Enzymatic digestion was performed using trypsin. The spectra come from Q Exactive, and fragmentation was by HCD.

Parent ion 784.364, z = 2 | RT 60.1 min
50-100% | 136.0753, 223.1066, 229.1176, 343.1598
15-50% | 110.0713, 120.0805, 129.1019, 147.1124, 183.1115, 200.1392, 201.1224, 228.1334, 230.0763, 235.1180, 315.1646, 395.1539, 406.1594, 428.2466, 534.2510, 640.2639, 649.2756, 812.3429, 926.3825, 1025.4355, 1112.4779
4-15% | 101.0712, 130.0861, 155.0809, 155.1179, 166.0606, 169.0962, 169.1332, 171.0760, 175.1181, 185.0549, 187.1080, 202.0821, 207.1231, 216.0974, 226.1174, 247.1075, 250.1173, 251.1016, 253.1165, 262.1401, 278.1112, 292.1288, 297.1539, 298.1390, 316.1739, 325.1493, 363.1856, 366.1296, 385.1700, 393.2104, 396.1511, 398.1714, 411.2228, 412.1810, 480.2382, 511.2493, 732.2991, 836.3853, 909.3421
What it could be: {"IDNLSVNYDGNTDK": 0.99}
Modified residues: none; Order not shown by the fragments: I1-D2, S5-V6, G10-N11
Identified fragments:
343.1598: b3
136.0753: Imm-Y
229.1176: b2
926.3825: y8
230.0763: internal-DN
1112.4779: y10
534.2510: y5
200.1392: internal-NL-CO
649.2756: y6
129.1019: y1-H2O
201.1224: a2
812.3429: y7
315.1646: a3
147.1124: y1
228.1334: internal-NL
130.0861: y1-NH3
363.1856: y3
278.1112: internal-NY
262.1401: y2
202.0821: internal-DN-CO
325.1493: b3-H2O
169.0962: internal-SV-H2O
250.1173: internal-NY-CO
187.1080: internal-SV
216.0974: internal-NT